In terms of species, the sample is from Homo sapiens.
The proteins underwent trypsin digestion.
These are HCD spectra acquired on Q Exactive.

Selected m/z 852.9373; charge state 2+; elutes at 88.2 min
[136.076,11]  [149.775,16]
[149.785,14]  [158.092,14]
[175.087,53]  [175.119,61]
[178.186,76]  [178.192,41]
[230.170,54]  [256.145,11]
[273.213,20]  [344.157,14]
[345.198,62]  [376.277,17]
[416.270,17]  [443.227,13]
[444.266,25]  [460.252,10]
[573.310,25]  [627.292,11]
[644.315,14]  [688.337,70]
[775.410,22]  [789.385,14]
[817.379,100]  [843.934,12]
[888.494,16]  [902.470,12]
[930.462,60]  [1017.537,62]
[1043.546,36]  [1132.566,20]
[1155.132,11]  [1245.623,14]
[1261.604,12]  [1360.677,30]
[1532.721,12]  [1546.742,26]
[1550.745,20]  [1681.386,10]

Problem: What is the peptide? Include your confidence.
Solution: [TMT6plex]-DVEDEILW[Oxidation]VGER (90%)

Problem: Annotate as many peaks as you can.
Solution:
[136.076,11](none)  [149.775,16](none)
[149.785,14](none)  [158.092,14](y(1)-NH3)
[175.087,53](none)  [175.119,61](y(1))
[178.186,76](none)  [178.192,41](none)
[230.170,54](tag ion)  [256.145,11](none)
[273.213,20](none)  [344.157,14](y(3)-NH3)
[345.198,62](b(1))  [376.277,17](none)
[416.270,17](a(2))  [443.227,13](y(4)-NH3)
[444.266,25](b(2))  [460.252,10](y(4))
[573.310,25](b(3))  [627.292,11](none)
[644.315,14](y(5)-H2O)  [688.337,70](b(4))
[775.410,22](y(6))  [789.385,14](a(5))
[817.379,100](b(5))  [843.934,12](parent-H2O++)
[888.494,16](y(7))  [902.470,12](a(6))
[930.462,60](b(6))  [1017.537,62](y(8))
[1043.546,36](b(7))  [1132.566,20](y(9))
[1155.132,11](none)  [1245.623,14](b(8))
[1261.604,12](y(10))  [1360.677,30](y(11))
[1532.721,12](none)  [1546.742,26](none)
[1550.745,20](none)  [1681.386,10](none)

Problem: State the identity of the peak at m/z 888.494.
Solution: m/z 888.494 is y(7): the last 7 residues (ILWVGER), charge 1+.

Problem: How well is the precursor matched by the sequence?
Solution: The m/z should be 852.9357 in theory, so the error is +1.8 ppm.